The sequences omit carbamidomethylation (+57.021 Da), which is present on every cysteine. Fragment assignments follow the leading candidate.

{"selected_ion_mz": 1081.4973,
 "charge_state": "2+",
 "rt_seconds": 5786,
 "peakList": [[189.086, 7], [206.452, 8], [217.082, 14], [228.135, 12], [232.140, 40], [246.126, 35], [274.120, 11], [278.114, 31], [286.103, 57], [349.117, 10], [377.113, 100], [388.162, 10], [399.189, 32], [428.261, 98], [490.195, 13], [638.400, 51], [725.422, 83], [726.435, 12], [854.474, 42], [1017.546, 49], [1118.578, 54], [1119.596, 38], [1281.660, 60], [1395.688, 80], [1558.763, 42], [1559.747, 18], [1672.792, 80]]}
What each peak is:
mz,ion
232.14,y2+
428.26,y4+
638.40,y6+
725.42,y7+
854.47,y8+
1017.55,y9+
1118.58,y10+
1281.66,y11+
1395.69,y12+
1558.76,y13+
1672.79,y14+
217.08,b2+
377.11,b3+
490.20,b4+
189.09,a2+
349.12,a3+
228.14,internal IN
246.13,internal CI-CO
274.12,internal CI
278.11,internal NY
388.16,internal CIN
Best candidate: SECINYNYTYESPLPVGR
P(correct): 0.99
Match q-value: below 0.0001; Order taken from the database: S1-E2, P13-L14, P15-V16, G17-R18

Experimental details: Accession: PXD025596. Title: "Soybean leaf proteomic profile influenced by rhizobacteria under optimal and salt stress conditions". Biological source: Glycine max. Sample details: material: leaf; setting: growth chamber, vermiculite; time: 28 days after planting. The proteins were cleaved with trypsin. Mass spectrometer: Q Exactive HF.